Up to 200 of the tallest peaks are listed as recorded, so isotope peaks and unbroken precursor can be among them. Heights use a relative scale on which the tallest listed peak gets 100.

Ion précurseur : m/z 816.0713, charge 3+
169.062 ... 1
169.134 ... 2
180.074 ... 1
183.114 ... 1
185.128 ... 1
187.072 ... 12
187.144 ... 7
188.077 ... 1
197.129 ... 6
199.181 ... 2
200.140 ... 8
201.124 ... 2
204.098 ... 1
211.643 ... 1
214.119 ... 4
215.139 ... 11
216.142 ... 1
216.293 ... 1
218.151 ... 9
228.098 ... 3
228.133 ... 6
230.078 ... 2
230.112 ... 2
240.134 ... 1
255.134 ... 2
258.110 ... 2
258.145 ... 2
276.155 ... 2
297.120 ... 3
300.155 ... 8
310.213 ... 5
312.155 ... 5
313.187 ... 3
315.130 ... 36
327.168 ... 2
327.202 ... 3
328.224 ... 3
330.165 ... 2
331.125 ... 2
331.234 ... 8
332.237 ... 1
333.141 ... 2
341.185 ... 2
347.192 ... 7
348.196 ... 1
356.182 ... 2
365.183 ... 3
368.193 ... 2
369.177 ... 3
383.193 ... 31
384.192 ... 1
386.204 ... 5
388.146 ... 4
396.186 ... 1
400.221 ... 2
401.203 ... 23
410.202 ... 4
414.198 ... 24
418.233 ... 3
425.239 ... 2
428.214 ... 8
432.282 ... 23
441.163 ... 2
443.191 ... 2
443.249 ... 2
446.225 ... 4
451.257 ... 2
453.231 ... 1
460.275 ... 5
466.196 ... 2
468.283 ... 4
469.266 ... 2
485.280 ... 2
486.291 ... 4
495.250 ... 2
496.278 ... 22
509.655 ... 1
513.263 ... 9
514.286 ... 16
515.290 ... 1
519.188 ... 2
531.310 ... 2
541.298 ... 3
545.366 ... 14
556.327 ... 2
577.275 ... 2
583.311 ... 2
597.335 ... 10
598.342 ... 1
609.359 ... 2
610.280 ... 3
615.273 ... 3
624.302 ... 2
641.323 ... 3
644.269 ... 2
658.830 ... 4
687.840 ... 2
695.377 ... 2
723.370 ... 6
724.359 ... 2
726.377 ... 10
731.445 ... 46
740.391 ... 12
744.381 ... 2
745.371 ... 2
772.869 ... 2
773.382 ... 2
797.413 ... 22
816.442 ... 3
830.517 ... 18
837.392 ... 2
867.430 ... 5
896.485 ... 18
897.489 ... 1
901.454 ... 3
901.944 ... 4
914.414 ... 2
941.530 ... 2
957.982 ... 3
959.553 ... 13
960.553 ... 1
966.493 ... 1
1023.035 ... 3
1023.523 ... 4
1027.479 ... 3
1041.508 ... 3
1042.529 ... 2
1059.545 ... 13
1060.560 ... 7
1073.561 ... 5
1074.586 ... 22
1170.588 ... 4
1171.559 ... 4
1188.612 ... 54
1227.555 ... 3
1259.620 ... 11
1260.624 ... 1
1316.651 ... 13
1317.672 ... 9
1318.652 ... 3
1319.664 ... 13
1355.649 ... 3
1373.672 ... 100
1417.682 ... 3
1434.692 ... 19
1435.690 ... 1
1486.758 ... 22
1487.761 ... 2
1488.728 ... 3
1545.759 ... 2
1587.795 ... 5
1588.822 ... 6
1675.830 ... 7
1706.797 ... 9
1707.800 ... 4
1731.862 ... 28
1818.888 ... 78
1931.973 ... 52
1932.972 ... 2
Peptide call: GEQVVNIGSQDMNDEVWLTLAK [99%]
Chemical formula: C105H168N28O37S
Calculated mass: 2445.1846 Da
Error: +3.1 ppm
Intensity explained: 38%
Bonds covered: 17 of 21
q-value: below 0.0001
Measured neutral mass: 2445.192 Da
Order not fixed by the main ion series: G1-E2, N6-I7, S9-Q10, A21-K22
Ions assigned:
1188.612 → y10+
731.445 → y6+
315.130 → b3+
414.198 → b4+
432.282 → y4+
797.413 → b8+
1074.586 → y9+
1434.692 → y12+
830.517 → y7+
545.366 → y5+
1319.664 → y11+
959.553 → y8+
740.391 → b7+
187.072 → b2+
218.151 → y2+
513.263 → b5+
1706.797 → y15+
331.234 → y3+
200.140 → y2-H2O+
723.370 → b7-NH3+
386.204 → a4+
310.213 → int. LTL-H2O
867.430 → b9-NH3+
388.146 → int. GSQD
1707.800 → y15+ M+1
901.944 → y16-NH3++
328.224 → int. LTL
610.280 → b6-NH3+
327.202 → int. QVV
1417.682 → y12-NH3+
901.454 → y16-H2O++
297.120 → b3-H2O+
313.187 → int. VVN
941.530 → y8-H2O+
201.124 → y2-NH3+
258.145 → int. IGS
772.869 → y13-H2O++
495.250 → b5-H2O+
331.125 → int. SQD
396.186 → b4-H2O+
240.134 → int. IGS-H2O
1435.690 → y12+ M+1
169.062 → b2-H2O+
960.553 → y8+ M+1
332.237 → y3+ M+1
188.077 → b2+ M+1
Likely also present: ADITLISGSTLGGAEYVAEHLAEK [z=3] - y2+ 276.155, b3+ 300.155, y3+ 347.192, b4+ 401.203, y4+ 460.275, b5+ 514.286, y5+ 597.335, y6+ 726.377, y8+ 896.485, y9+ 1059.545, y11+ 1259.620, y12+ 1316.651, y13+ 1373.672, y14+ 1486.758, y15+ 1587.795, y17+ 1731.862, y18+ 1818.888, y19+ 1931.973

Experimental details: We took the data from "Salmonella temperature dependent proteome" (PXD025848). Organism(s): Salmonella enterica subsp. enterica serovar Typhimurium str. 14028S. Recorded for this sample: strain: 14028s (NCTC 12023); genotype: wild type; material: whole cell lysate; treatment: growth temperature 20 °C; medium: LB medium. Protein cleavage by trypsin. Spectrometer: Q Exactive.